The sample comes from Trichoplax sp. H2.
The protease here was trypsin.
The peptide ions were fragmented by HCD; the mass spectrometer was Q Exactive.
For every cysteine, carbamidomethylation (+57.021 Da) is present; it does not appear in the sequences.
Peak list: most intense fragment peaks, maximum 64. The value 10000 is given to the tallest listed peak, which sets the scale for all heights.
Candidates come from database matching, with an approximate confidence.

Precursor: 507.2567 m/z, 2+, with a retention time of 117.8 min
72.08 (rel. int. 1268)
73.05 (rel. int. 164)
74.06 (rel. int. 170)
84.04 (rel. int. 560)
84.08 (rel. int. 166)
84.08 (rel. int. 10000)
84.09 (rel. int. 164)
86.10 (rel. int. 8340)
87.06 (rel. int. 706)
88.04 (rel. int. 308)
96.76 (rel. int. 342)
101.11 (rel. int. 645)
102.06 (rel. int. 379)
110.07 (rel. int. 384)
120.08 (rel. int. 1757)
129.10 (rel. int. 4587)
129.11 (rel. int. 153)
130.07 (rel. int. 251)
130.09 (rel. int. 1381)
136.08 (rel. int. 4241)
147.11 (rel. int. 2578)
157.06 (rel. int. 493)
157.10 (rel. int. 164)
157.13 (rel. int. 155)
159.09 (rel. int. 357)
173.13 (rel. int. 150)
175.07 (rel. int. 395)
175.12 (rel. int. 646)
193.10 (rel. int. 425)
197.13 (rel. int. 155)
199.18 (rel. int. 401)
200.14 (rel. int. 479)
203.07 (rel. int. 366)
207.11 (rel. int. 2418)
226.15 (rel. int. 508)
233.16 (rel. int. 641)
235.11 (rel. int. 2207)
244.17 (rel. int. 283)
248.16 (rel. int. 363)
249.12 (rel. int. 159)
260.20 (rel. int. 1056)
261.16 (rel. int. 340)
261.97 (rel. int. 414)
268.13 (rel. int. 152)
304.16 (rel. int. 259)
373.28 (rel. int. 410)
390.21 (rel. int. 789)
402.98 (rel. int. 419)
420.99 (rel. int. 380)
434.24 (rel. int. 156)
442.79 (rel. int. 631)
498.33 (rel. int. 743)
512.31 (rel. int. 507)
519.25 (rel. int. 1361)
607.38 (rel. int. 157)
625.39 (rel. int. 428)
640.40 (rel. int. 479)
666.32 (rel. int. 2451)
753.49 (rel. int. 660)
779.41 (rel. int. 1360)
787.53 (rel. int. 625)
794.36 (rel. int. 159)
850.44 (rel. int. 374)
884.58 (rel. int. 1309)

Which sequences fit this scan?
YAIFESGAR
ID confidence: almost certain, 99%

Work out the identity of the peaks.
{"84.04": "immonium E-H2O", "86.10": "immonium L/I", "102.06": "immonium E", "120.08": "immonium F", "129.11": "immonium R", "136.08": "immonium Y", "175.12": "y1", "207.11": "a2", "235.11": "b2", "390.21": "y4", "519.25": "y5", "666.32": "y6", "779.41": "y7", "850.44": "y8"}
Likely interfering peptide: KPSTLLLLK, 2+, precursor 506.84. Ions: y1 147.11, b2 226.15, y2 260.20, y3 373.28, b6 640.40, b7 753.49, y7 787.53, y8 884.58